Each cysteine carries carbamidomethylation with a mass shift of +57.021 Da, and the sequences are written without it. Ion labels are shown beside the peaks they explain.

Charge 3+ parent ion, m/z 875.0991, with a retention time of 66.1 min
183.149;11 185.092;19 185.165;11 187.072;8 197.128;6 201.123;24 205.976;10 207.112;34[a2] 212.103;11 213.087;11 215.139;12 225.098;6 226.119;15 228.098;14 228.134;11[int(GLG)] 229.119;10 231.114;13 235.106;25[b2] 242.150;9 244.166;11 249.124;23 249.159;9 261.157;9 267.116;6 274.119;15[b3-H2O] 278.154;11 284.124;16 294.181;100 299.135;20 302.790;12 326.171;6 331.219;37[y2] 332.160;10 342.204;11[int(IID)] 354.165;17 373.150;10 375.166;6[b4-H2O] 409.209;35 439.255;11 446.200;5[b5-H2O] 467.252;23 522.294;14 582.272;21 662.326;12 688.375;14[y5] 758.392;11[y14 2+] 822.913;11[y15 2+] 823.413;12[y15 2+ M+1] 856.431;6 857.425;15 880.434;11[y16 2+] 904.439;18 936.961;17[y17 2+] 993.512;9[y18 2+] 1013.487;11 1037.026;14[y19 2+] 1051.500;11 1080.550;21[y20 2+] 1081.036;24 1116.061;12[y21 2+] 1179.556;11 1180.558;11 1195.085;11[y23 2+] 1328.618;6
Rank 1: FSGTASSIIDEGLGEVGTVN(+0.98)EIDRR
Match confidence: probable
Formula: C110H179N31O43
Calculated mass: 2622.2773 Da
Precursor error: -0.7 ppm
Share of listed intensity explained: 30%
From protein: Versican core protein (VCAN, P13611)
Protein positions: 2033-2057
Organism: Homo sapiens
Precursor neutral mass: 2622.275 Da
Order taken from the database: F1-S2, G3-T4, G12-N20, E21-D23

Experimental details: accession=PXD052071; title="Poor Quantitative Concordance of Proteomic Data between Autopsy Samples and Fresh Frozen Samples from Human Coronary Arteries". Sample source (organism): Homo sapiens. The sample: material: left anterior descending coronary artery, distal segment. Proteolysis: trypsin. Acquisition details: instrument Q Exactive HF, fragmentation HCD.